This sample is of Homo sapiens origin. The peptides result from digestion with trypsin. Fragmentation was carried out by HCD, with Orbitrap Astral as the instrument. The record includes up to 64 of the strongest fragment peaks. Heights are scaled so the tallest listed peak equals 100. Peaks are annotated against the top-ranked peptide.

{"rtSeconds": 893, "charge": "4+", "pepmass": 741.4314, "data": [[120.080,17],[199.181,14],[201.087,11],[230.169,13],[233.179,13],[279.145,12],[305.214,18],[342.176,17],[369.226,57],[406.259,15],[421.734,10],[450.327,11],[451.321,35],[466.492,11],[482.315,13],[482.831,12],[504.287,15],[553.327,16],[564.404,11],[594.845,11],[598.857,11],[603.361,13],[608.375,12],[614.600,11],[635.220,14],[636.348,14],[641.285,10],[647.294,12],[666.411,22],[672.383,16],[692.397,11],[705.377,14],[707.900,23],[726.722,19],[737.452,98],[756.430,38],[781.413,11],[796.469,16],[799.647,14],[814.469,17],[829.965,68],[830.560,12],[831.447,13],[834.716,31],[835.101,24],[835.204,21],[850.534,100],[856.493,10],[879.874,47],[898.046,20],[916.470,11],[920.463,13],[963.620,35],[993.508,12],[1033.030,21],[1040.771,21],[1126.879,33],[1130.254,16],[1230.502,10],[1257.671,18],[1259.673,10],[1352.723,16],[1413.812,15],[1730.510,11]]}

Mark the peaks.
y1 +K(+304.21) 451.32, y6^2 672.38, y7^2 +A 707.90, y8^2 +P 756.43, y9^2 +F 829.97, b1 +(+304.21)-T 406.26, b2 +F 553.33, b3 +L 666.41, b4 +A 737.45, b5 +L 850.53, b6 +I 963.62, y5-H2O^2 598.86, internal-NQV 342.18, Imm-F 120.08, cleaved tag 305.21

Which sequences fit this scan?
(+304.21)-TFLALINQVFPAEEDSK(+304.21)K(+304.21)
Chance of being right: 0.99

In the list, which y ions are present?
y1, y6, y7, y8 and y9.

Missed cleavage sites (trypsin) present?
The chain stayed uncut after K17, which makes 1.

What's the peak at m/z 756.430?
The peak at m/z 756.430 belongs to y8^2, i.e. the last 8 residues (PAEEDSKK), charge 2+.

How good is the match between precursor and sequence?
We calculate m/z 741.4322, so the error is -1.1 ppm.